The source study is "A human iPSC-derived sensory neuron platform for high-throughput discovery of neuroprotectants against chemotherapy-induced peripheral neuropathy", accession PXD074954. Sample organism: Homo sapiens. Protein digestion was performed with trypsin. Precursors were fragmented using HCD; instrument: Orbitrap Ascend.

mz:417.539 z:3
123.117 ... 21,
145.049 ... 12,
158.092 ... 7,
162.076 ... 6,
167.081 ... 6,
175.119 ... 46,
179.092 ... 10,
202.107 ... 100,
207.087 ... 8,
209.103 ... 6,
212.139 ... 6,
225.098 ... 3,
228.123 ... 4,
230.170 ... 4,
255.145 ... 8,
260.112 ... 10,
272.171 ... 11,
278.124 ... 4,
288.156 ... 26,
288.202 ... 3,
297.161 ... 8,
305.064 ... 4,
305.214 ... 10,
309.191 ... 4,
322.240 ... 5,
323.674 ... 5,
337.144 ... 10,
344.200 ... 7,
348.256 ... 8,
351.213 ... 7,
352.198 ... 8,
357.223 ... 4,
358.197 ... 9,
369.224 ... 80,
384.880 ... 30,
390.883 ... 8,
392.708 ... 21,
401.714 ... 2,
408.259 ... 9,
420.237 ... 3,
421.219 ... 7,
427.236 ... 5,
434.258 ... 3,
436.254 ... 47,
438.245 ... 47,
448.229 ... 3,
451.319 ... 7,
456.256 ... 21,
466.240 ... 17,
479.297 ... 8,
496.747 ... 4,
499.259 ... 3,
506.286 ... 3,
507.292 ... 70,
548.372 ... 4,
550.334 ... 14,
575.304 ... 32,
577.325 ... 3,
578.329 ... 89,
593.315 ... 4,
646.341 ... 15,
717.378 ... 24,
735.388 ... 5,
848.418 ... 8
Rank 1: [+304.2071]-MAAHS[+79.9663]PPR
Reliability: 99%
Next best: -
Modifications: a TMTpro tag on the N-terminus and phosphorylation on S5
Calculated monoisotopic mass: 1249.5963 Da
Intensity explained: 66%
Source protein: Protein tweety homolog 2 (TTYH2, Q9BSA4)
Location: 440-447
Species: Homo sapiens
Observed mass: 1249.595 Da
Order not shown by the fragments: none
Annotated peaks: 175.12 -> y(1), 272.17 -> y(2), 369.22 -> y(3), 337.14 -> y(5)^2, 225.10 -> y(5)^3, 436.25 -> b(1), 507.29 -> b(2), 578.33 -> b(3), 358.20 -> b(4)^2, 158.09 -> y(1)-NH3, 255.15 -> y(2)-NH3, 351.21 -> y(3)-H2O, 352.20 -> y(3)-NH3, 438.25 -> y(4)-H3PO4, 575.30 -> y(5)-H3PO4, 288.16 -> y(5)-H3PO4^2, 646.34 -> y(6)-H3PO4, 323.67 -> y(6)-H3PO4^2, 717.38 -> y(7)-H3PO4, 392.71 -> b(5)-H3PO4^2, 408.26 -> a(1), 479.30 -> a(2), 550.33 -> a(3), 384.88 -> prec-H3PO4^3, 209.10 -> int AH, 305.06 -> int HS[+79.9663], 305.21 -> cleaved tag